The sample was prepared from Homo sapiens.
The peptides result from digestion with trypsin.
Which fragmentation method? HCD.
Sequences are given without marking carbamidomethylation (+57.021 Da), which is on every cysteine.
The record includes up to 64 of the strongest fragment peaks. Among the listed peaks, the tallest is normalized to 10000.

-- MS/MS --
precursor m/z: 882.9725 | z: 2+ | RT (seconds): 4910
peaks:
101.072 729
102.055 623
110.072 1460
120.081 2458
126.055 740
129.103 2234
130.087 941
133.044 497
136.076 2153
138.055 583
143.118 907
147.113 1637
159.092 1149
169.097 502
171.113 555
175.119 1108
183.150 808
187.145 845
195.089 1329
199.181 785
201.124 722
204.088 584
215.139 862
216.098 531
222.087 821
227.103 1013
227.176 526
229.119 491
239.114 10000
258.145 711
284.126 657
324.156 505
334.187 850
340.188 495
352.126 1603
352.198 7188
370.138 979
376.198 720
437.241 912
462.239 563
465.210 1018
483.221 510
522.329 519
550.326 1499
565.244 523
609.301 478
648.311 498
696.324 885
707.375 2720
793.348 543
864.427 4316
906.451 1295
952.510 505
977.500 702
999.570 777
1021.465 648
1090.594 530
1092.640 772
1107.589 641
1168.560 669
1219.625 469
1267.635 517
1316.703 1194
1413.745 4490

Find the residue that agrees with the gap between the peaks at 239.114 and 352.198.
Gap of 113.084 observed, consistent with residue mass 113.084 for leucine or isoleucine (L/I).

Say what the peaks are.
147.11,y1 +K
462.24,y3 +WE
609.30,y4 +F
864.43,y7 +PAS
977.50,y8 +L
1090.59,y9 +L
1219.63,y10 +E
1316.70,y11 +P
1413.75,y12 +P
707.38,y12²⁺
239.11,b2 +TH
352.20,b3 +L
129.10,y1-H2O
130.09,y1-NH3
258.15,y2-H2O
334.19,b3-H2O
169.10,int PA
199.18,int LL-CO
227.10,int PE
227.18,int LL
324.16,int PPE
340.19,int PEL
437.24,int LPPE
550.33,int PPELL
102.06,immonium E
110.07,immonium H
120.08,immonium F
159.09,immonium W

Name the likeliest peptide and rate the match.
THLPPELLPASFWEK
Probability correct: 99%